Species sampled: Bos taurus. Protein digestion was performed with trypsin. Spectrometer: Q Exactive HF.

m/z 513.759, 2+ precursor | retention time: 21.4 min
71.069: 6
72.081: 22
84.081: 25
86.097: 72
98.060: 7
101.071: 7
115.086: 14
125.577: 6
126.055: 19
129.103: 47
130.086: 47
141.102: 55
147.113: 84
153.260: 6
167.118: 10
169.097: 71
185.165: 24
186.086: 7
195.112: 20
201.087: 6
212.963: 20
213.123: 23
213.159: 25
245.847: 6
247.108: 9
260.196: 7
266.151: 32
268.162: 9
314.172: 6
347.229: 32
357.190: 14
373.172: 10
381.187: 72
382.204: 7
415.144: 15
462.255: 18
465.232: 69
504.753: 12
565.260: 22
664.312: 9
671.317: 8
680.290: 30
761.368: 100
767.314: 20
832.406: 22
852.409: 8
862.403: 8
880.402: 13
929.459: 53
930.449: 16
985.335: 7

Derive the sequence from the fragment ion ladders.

Precursor m/z 513.759, charge 2+, neutral mass 1025.503 Da.

In the y series, reading runs from the C-terminus and begins at water plus a proton (19.018):
y1 147.113: +128.095 = K
y2 260.196: +113.083 = L/I
y3 347.229: +87.033 = S
y4 462.255: +115.026 = D
y6 664.312: +202.057 = perhaps D + S (order unknown)
y7 761.368: +97.056 = P
y8 832.406: +71.038 = A
y9 929.459: +97.053 = P
From: last y ion; to: whole peptide (MH+); difference: 97.05 = P

With a proton (1.007) as the starting point, the b ladder from the N-terminus reads:
b2 195.112: +194.105 = a gap consistent with P + P
b3 266.151: +71.039 = A
b(n) 565.260: +299.109 = a gap, left open
b(n) 680.290: +115.030 = D
b(n) 767.314: +87.024 = S
b(n) 880.402: +113.088 = L/I
Whole peptide (MH+, less water) minus the last b ion: 128.10 = K

Partial sequence: PPAP(202.057 Da)DSLK. L stands for leucine or isoleucine, which have the same mass.

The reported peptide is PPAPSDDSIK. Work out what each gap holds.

SD weighs 202.059, for the gap of 202.057.
The whole peptide comes to 1025.503 Da, against 1025.503 measured.

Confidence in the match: 99%
What each peak is: 84.081 [immonium K-NH3]; 86.097 [immonium L/I]; 129.103 [y1-H2O]; 130.086 [y1-NH3]; 141.102 [internal PA-CO]; 147.113 [y1]; 167.118 [a2]; 169.097 [internal PA]; 195.112 [b2]; 260.196 [y2]; 266.151 [b3]; 347.229 [y3]; 381.187 [y7^2]; 415.144 [internal PSDD]; 462.255 [y4]; 465.232 [y9^2]; 504.753 [parent-H2O^2]; 565.260 [b6]; 664.312 [y6]; 680.290 [b7]; 761.368 [y7]; 767.314 [b8]; 832.406 [y8]; 852.409 [a9]; 862.403 [b9-H2O]; 880.402 [b9]; 929.459 [y9]